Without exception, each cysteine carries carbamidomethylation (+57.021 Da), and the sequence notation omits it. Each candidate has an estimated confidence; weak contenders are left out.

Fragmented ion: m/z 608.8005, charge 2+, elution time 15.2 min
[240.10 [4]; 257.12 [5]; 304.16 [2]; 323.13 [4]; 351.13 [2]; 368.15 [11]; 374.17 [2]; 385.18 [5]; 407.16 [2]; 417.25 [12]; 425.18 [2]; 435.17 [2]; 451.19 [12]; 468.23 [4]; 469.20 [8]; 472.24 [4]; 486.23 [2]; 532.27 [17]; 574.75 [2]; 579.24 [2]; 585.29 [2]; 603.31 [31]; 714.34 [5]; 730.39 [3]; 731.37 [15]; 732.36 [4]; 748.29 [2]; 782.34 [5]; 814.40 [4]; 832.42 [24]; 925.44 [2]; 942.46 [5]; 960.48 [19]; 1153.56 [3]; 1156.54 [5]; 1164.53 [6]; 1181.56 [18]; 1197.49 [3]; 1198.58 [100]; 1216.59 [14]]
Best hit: QQQTQADLER (prob. 99%)
Chemical formula: C48H81N17O20
Monoisotopic mass: 1215.5844 Da
Intensity explained: 51%
Bonds covered: 7 of 9
From protein: Periplasmic multidrug efflux lipoprotein (CCNA_03218, A0A0H3CCK1)
Protein's organism: Caulobacter vibrioides
Order taken from the database: E9-R10
Labelled peaks: b2-NH3 240.10 | b2 257.12 | y2 304.16 | b3-NH3 368.15 | b3 385.18 | y3 417.25 | b4-H2O 468.23 | b4-NH3 469.20 | b4 486.23 | y4 532.27 | y5 603.31 | y6-NH3 714.34 | y6 731.37 | b7-H2O 782.34 | y7-H2O 814.40 | y7 832.42 | y8-H2O 942.46 | y8 960.48 | precursor 1216.59

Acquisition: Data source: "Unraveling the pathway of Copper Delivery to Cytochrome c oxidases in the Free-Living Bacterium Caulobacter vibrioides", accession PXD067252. The analysed material came from Caulobacter vibrioides NA1000. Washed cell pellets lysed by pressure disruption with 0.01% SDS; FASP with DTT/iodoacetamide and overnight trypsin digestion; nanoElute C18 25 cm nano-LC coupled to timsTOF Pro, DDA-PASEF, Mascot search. Sample details: strain: NA1000; material: whole cells. Protease for the digest: trypsin. Spectra from timsTOF Pro.